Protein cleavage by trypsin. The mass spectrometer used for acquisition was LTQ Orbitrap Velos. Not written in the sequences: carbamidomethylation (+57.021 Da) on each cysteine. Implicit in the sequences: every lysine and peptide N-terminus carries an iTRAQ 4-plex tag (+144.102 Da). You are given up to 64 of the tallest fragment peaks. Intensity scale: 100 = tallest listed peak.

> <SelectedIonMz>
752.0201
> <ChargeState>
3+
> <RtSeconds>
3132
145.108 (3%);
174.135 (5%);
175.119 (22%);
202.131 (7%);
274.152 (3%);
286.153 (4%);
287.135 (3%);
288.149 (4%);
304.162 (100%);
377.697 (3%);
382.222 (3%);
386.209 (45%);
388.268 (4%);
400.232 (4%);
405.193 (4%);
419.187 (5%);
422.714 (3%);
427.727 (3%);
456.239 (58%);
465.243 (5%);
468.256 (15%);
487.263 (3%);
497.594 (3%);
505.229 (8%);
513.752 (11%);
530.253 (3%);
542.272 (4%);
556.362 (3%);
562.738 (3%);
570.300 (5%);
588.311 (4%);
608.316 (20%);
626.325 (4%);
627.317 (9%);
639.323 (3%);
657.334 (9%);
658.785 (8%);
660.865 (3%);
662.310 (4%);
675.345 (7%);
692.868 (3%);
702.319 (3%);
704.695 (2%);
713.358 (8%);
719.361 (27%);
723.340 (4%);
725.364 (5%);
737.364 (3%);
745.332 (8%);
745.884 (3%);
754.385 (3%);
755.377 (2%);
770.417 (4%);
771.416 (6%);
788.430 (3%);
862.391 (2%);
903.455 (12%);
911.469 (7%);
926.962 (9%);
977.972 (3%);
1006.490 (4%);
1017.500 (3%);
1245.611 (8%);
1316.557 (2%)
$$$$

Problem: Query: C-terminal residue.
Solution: Arginine (R)

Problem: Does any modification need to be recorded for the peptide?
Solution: Yes, it carries phosphorylation on T13.

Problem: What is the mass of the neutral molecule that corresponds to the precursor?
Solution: That works out to 2253.038 Da: (m/z − 1.00728) × 3.

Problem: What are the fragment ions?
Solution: whole tag at 145.108 | a1 at 174.135 | y1 at 175.119 | b1 at 202.131 | y2-H2O at 286.153 | y2-NH3 at 287.135 | y4^2+ at 288.149 | y2 at 304.162 | y6-NH3^2+ at 377.697 | b3-H2O at 382.222 | y6^2+ at 386.209 | b3 at 400.232 | y3 at 419.187 | y7-H3PO4^2+ at 427.727 | y8-H3PO4^2+ at 456.239 | int. PVRD at 468.256 | b4 at 487.263 | y8^2+ at 505.229 | y9-H3PO4^2+ at 513.752 | y9^2+ at 562.738 | b5-H2O at 570.300 | b5 at 588.311 | y11-H3PO4^2+ at 627.317 | b6-H2O at 657.334 | b6 at 675.345 | precursor-H3PO4^3+ at 719.361 | y6-NH3 at 754.385 | y6-NH3 iso1 at 755.377 | b7-H2O at 770.417 | y6 at 771.416 | b7 at 788.430 | b8 at 903.455 | y8-H3PO4 at 911.469 | b17-H3PO4^2+ at 926.962 | y18-H3PO4^2+ at 977.972 | b9 at 1017.500 | b11 at 1245.611

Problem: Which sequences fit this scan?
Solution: GPTSTSIDNIDGT[+79.9663]PVRDER
Confidence in the match: 0.99
Competing matches: n/a

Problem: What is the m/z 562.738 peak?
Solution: Assignment for m/z 562.738: y9^2+, i.e. the last 9 residues (DGTPVRDER), charge 2+.